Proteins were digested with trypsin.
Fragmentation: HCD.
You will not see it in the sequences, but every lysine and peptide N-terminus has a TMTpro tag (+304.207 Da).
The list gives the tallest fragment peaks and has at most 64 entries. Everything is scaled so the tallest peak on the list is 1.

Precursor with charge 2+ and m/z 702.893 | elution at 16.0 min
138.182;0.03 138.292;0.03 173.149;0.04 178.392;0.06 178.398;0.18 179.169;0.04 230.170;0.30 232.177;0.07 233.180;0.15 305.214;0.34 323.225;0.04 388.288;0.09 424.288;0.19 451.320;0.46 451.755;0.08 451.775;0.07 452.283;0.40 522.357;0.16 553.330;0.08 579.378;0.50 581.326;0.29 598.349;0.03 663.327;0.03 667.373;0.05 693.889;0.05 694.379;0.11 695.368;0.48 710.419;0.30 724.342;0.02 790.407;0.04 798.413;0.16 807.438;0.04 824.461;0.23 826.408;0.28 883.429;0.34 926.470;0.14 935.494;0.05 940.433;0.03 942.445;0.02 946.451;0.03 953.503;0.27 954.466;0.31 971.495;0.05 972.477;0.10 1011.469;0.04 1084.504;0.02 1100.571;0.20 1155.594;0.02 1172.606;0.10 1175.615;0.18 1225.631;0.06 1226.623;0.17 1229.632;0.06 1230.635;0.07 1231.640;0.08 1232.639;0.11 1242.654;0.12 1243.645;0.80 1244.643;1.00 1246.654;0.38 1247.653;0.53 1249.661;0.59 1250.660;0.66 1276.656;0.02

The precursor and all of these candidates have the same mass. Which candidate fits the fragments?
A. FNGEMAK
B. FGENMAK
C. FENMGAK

Answer: C (FENMGAK).

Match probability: 99%
Ions assigned: 579.378 [y(3)], 695.368 [b(3)], 451.320 [y(1)], 452.283 [b(1)], 305.214 [intact tag], 883.429 [b(5)], 954.466 [b(6)], 710.419 [y(4)], 581.326 [b(2)], 826.408 [b(4)], 953.503 [y(6)], 824.461 [y(5)], 424.288 [a(1)], 522.357 [y(2)], 798.413 [a(4)], 926.470 [a(6)], 694.379 [prec-NH3++], 553.330 [a(2)], 935.494 [y(6)-H2O], 667.373 [a(3)], 693.889 [prec-H2O++], 807.438 [y(5)-NH3]